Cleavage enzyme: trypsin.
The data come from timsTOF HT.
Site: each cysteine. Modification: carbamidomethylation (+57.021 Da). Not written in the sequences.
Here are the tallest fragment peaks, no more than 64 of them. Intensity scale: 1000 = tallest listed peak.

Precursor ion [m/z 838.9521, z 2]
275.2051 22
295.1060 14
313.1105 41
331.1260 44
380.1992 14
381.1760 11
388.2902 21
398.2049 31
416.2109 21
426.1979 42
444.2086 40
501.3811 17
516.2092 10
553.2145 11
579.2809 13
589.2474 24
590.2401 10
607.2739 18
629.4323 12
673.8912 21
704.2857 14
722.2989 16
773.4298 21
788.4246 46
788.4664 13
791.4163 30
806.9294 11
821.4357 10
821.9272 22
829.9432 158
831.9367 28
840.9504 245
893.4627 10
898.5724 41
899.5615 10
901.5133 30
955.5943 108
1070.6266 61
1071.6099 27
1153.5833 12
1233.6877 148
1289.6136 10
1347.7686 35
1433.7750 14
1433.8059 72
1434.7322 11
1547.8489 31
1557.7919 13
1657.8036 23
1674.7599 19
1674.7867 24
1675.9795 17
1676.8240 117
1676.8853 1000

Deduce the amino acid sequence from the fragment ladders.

For precursor m/z 838.9521 and charge 2+: neutral mass 1675.890 Da.

y series, C-terminal end first, starting from the mass of water plus a proton (19.018):
y2 275.2051: +256.1873 = possibly K + K
y3 388.2902: +113.0851 = L/I
y4 501.3811: +113.0909 = L/I
y5 629.4323: +128.0512 = Q
y(n) 898.5724: +269.1401 = unidentified residues
y(n) 955.5943: +57.0219 = G
y(n) 1070.6266: +115.0323 = D
y(n) 1233.6877: +163.0611 = Y
y(n) 1433.8059: +200.1182 = perhaps L/I + S, or T + V (order unknown)
y(n) 1547.8489: +114.0430 = N
From the final y ion to the full peptide (MH+): 129.05 = E

b ions: N-terminus first, starting mass one proton (1.007):
b(n) 331.1260: +330.1187 = unidentified residues
b(n) 444.2086: +113.0826 = L/I
b(n) 607.2739: +163.0653 = Y
b(n) 722.2989: +115.0250 = D
b(n) 1289.6136: +567.3147 = unidentified residues
From the last b ion up to MH+ less water: 369.27 = unidentified residues

Given the precursor mass, the b ion at 331.1260 and the y ion at 1433.8059 break bonds that are 87.03 apart: S

Sequence with mass gaps: ENSLYDG<gap 269.1401>QLL<gap 256.1873>. Any L could be I.

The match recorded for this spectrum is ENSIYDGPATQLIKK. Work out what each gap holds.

269.1401: PAT, 269.138 by calculation
256.1873: KK, 256.190 by calculation
Its calculated mass is 1675.878 Da, and the precursor gives 1675.890.

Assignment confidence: 99%
Fragment assignments: 275.21 (y2); 388.29 (y3); 501.38 (y4); 629.43 (y5); 898.57 (y8); 955.59 (y9); 1070.63 (y10); 1233.69 (y11); 673.89 (y12++); 1433.81 (y13); 1547.85 (y14); 331.13 (b3); 444.21 (b4); 607.27 (b5); 722.30 (b6); 1289.61 (b12); 313.11 (b3-H2O); 426.20 (b4-H2O); 590.24 (b5-NH3); 704.29 (b6-H2O); 579.28 (a5); 829.94 (precursor-H2O++); 1676.89 (precursor); 398.20 (int. PATQ)